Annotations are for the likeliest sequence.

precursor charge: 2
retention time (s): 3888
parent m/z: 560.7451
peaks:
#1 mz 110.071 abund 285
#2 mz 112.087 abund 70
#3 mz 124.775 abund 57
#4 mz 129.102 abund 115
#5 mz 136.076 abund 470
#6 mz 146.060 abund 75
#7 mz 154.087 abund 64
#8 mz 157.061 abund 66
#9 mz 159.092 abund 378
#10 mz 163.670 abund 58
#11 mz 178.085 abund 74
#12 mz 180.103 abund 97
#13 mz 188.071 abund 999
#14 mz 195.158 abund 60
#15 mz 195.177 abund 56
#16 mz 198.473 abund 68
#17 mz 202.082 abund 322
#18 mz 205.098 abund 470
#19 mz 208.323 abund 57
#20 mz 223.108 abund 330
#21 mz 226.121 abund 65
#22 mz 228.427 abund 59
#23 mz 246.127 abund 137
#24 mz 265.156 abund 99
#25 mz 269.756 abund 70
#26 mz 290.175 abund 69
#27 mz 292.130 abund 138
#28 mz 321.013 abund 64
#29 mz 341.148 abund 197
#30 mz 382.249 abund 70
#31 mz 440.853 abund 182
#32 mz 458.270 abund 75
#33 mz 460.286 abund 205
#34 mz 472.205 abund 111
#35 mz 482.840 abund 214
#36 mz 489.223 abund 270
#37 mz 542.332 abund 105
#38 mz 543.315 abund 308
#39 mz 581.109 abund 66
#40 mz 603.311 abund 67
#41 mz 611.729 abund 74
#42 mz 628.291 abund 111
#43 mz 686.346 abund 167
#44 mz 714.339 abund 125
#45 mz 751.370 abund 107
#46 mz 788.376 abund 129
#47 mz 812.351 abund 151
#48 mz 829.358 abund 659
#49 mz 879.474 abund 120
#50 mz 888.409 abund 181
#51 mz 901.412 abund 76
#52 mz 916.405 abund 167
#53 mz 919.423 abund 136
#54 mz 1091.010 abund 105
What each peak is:
y1: 205.10
y2: 292.13
y6: 788.38
y7: 919.42
b2: 202.08
b4: 489.22
b6: 714.34
b7: 829.36
b8: 916.41
y7-H2O: 901.41
b4-NH3: 472.21
b7-NH3: 812.35
a6: 686.35
internal-PQD: 341.15
R-NH3 immonium: 112.09
W immonium: 159.09
Candidate sequences:
  SNMRPQDSW [99%]
Modified residues: none; Calculated mass: 1119.4767 Da; Error: -1.0 ppm; Matched intensity: 39%; Cleavages seen: 6 of 8; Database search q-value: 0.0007; Source protein: 5'-3' exoribonuclease 2 (XRN2, Q9H0D6); Location: 861-869; Neutral mass: 1119.476 Da; Residues whose order the peaks leave open: S1-N2, P5-Q6

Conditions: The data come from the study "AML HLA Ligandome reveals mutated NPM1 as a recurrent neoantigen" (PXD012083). Sample source (organism): Homo sapiens. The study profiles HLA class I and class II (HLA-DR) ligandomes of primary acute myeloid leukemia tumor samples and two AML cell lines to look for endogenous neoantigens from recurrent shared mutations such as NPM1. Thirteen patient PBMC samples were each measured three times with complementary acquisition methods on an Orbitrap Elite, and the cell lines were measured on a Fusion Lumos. Recorded for this sample: material: peripheral blood mononuclear cells; clinical group: acute myeloid leukemia; extract: HLA-bound peptides (immunoprecipitation). Keep in mind that nobody digested this sample with a protease before measuring it. How were the ions fragmented? By HCD.